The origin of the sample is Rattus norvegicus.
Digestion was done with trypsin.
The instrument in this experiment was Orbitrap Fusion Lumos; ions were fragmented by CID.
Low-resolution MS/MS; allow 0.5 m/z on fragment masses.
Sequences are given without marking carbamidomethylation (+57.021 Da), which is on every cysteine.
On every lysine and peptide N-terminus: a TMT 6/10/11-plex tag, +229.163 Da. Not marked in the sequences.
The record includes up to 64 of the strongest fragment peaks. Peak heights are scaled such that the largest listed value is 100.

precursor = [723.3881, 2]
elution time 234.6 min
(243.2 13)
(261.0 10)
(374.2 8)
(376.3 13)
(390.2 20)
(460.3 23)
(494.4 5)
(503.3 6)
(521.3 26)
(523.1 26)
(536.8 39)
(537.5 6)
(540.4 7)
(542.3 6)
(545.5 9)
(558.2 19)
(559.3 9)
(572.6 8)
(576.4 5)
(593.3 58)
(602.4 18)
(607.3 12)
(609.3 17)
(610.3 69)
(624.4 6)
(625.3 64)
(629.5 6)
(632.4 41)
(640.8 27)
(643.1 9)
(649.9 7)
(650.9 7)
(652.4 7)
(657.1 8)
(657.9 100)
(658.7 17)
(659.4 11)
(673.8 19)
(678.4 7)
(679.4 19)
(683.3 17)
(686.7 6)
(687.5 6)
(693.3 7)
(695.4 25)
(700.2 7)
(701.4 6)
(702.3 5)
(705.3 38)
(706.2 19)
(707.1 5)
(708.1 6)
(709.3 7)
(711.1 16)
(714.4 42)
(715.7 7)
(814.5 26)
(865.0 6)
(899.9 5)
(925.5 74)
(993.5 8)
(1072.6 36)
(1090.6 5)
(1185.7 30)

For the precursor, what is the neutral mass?
1444.762 Da, which is the difference m/z − 1.00728 multiplied by 2.

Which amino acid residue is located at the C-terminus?
Leucine or isoleucine, i.e. L/I.

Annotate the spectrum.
[(261.0, "y2"), (521.3, "y4"), (814.5, "y7"), (1072.6, "y9"), (632.4, "b4"), (925.5, "b7"), (1185.7, "b9"), (243.2, "y2-18"), (602.4, "y5-18"), (701.4, "a5"), (374.2, "y3 or b2"), (714.4, "p-18(2+)")]

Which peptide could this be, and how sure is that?
GSEEPPVFLEI - 95%

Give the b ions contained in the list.
b4, b7 and b9.